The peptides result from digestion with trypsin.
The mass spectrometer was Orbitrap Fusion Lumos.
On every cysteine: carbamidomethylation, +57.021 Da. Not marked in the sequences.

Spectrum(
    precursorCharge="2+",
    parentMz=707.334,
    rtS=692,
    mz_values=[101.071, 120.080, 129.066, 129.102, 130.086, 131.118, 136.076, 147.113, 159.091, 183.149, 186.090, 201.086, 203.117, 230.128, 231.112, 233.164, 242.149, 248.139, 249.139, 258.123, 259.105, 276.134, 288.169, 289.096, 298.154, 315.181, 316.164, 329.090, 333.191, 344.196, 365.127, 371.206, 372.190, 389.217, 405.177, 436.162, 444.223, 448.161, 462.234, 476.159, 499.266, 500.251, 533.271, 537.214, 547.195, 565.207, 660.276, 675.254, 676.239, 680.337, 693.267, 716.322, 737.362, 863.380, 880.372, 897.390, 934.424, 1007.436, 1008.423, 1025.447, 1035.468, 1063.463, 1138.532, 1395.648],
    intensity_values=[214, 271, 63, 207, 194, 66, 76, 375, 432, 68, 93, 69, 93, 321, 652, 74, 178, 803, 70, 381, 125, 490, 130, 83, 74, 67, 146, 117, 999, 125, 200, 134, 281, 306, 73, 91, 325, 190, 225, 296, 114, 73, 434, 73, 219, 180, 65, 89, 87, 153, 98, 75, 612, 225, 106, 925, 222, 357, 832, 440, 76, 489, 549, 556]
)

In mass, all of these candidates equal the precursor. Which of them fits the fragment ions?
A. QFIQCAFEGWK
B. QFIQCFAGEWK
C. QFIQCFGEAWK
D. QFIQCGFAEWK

QFIQCGFAEWK, labeled D.

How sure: secure
Fragment matches:
mz,ion
101.071,a1
120.080,F immonium
129.102,y1-H2O
130.086,y1-NH3
147.113,y1
159.091,W immonium
201.086,internal-AE
242.149,internal-IQ
248.139,a2
258.123,b2-H2O
259.105,b2-NH3
276.134,b2
289.096,internal-QC
315.181,y2-H2O
316.164,y2-NH3
333.191,y2
365.127,internal-CGF
371.206,b3-H2O
372.190,b3-NH3
389.217,b3
405.177,internal-GFAE
436.162,internal-CGFA
444.223,y3-H2O
462.234,y3
499.266,b4-H2O
500.251,b4-NH3
533.271,y4
660.276,b5-NH3
680.337,y5
716.322,b6-H2O
737.362,y6
863.380,b7-H2O
880.372,y7-NH3
897.390,y7
934.424,b8-H2O
1007.436,y8-H2O
1008.423,y8-NH3
1025.447,y8
1063.463,b9-H2O
1138.532,y9